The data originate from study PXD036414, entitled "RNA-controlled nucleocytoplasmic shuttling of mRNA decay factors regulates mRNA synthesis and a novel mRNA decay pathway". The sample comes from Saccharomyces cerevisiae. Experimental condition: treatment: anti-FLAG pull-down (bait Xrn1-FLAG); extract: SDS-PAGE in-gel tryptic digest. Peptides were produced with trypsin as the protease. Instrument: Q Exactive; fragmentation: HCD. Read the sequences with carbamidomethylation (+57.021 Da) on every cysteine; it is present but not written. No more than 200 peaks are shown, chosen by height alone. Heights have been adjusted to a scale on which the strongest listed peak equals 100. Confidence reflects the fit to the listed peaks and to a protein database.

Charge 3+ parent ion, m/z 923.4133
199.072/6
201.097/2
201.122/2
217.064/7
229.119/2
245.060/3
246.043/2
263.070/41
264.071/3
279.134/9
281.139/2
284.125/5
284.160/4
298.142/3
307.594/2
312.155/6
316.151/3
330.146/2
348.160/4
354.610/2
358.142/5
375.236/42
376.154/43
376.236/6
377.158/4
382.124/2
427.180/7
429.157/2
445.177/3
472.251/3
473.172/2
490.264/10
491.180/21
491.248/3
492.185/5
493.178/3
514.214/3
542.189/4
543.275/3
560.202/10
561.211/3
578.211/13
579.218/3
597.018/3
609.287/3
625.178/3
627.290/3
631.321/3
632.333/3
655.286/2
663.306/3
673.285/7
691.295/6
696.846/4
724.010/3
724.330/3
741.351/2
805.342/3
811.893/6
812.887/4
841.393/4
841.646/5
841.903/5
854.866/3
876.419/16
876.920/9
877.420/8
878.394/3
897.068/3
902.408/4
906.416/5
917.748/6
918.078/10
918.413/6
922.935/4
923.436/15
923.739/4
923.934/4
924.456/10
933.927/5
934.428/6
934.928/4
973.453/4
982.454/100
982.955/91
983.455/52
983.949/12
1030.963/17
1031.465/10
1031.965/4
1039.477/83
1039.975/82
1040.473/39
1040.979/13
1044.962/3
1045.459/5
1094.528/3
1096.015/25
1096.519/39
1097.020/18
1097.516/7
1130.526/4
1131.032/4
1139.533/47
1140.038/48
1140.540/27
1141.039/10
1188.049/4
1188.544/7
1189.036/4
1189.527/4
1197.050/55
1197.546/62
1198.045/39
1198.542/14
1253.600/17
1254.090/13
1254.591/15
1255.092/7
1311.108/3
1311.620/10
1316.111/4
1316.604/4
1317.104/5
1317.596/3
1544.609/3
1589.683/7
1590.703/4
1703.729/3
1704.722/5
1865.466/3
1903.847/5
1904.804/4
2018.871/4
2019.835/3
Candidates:
1. M(+15.99)DLDSINPDETEEEFQNRVN(+0.98)SIR: 95%
Mods: oxidation on M1 and deamidation on N20
Formula: C113H178N32O47S
Calculated mass: 2767.2243 Da
Precursor error: -2.2 ppm
Intensity explained: 83%
Bond coverage: 14 of 22
From protein: 5'-3' exoribonuclease 1 (XRN1, P22147)
Protein positions: 457-479
Organism: Saccharomyces cerevisiae
Peak labels: 199.072 -> b(2)-CH4SO, 201.122 -> internal SI, 229.119 -> internal DL, 245.060 -> b(2)-H2O, 263.070 -> b(2), 264.071 -> b(2) 13C, 298.142 -> internal LDS-H2O, 312.155 -> b(3)-CH4SO, 316.151 -> internal LDS, 348.160 -> a(3), 358.142 -> b(3)-H2O, 375.236 -> y(3), 376.154 -> b(3), 376.236 -> y(3) 13C, 377.158 -> b(3) 13C, 427.180 -> b(4)-CH4SO, 472.251 -> y(4)-H2O, 473.172 -> b(4)-H2O, 490.264 -> y(4), 491.180 -> b(4), 492.185 -> b(4) 13C, 514.214 -> b(5)-CH4SO, 560.202 -> b(5)-H2O, 561.211 -> b(5)-H2O 13C, 578.211 -> b(5), 579.218 -> b(5) 13C, 632.333 -> y(10)++, 663.306 -> a(6), 673.285 -> b(6)-H2O, 691.295 -> b(6), 696.846 -> y(11)++, 805.342 -> b(7), 811.893 -> y(13)++, 876.419 -> y(14)++, 876.920 -> y(14)++ 13C, 877.420 -> y(14)++ 13C2, 902.408 -> b(8), 917.748 -> precursor-NH3+++, 918.078 -> precursor-NH3+++ 13C, 918.413 -> precursor-NH3+++ 13C2, 933.927 -> y(15)++, 934.428 -> y(15)++ 13C, 934.928 -> y(15)++ 13C2, 973.453 -> y(16)-H2O++, 982.454 -> y(16)++, 982.955 -> y(16)++ 13C, 983.455 -> y(16)++ 13C2, 983.949 -> y(16)++ 13C3, 1030.963 -> y(17)-NH3++, 1031.465 -> y(17)-NH3++ 13C, 1031.965 -> y(17)-NH3++ 13C2, 1039.477 -> y(17)++, 1039.975 -> y(17)++ 13C, 1040.473 -> y(17)++ 13C2, 1040.979 -> y(17)++ 13C3, 1096.015 -> y(18)++, 1096.519 -> y(18)++ 13C, 1097.020 -> y(18)++ 13C2, 1097.516 -> y(18)++ 13C3, 1130.526 -> y(19)-H2O++, 1131.032 -> y(19)-H2O++ 13C, 1139.533 -> y(19)++, 1140.038 -> y(19)++ 13C, 1140.540 -> y(19)++ 13C2, 1141.039 -> y(19)++ 13C3, 1188.049 -> y(20)-H2O++, 1188.544 -> y(20)-NH3++, 1189.036 -> y(20)-NH3++ 13C, 1197.050 -> y(20)++, 1197.546 -> y(20)++ 13C, 1198.045 -> y(20)++ 13C2, 1198.542 -> y(20)++ 13C3, 1253.600 -> y(21)++, 1311.108 -> y(22)++